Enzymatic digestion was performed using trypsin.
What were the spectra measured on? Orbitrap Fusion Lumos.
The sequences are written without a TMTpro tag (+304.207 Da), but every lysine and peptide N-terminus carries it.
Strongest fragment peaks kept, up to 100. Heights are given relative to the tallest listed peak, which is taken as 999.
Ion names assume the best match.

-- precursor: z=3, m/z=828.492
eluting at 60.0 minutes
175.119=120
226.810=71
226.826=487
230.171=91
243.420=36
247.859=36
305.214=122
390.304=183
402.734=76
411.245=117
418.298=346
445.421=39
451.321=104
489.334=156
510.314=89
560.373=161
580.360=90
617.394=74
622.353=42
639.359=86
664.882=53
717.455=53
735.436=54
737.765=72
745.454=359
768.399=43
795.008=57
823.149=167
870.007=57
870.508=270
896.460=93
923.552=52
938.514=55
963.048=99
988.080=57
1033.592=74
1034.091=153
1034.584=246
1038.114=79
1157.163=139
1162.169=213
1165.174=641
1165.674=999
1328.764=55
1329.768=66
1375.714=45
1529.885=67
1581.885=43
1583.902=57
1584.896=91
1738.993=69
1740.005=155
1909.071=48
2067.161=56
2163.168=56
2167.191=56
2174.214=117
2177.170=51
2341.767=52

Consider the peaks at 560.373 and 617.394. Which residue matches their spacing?
The step is 57.021; glycine (G) has residue mass 57.021 and matches it.

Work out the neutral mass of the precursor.
That works out to 2482.454 Da: (m/z − 1.00728) × 3.

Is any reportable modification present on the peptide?
No.

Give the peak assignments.
175.119 [y1 +R], 411.245 [y3 +HV], 510.314 [y4 +V], 639.359 [y5 +E], 768.399 [y6 +E], 896.460 [y7 +Q], 1328.764 [y8 +K], 664.882 [y8^2], 1738.993 [y12], 870.007 [y12^2], 1033.592 [y16^2], 418.298 [b1 +I], 489.334 [b2 +A], 560.373 [b3 +A], 617.394 [b4 +G], 745.454 [b5 +Q], 390.304 [a1], 717.455 [a5], 305.214 [tag ion], 1034.091 [y16^2 M+1], 1034.584 [y16^2 M+2], 1329.768 [y8 M+1]

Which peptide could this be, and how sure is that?
1. IAAGQPLSIKQEEVHVR	99%

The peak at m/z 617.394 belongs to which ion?
The peak at m/z 617.394 is the ion b4, which here means the first 4 residues (IAAG), charge 1+.

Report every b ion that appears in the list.
b1, b2, b3, b4 and b5.

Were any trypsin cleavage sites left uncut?
missed=1; after K10.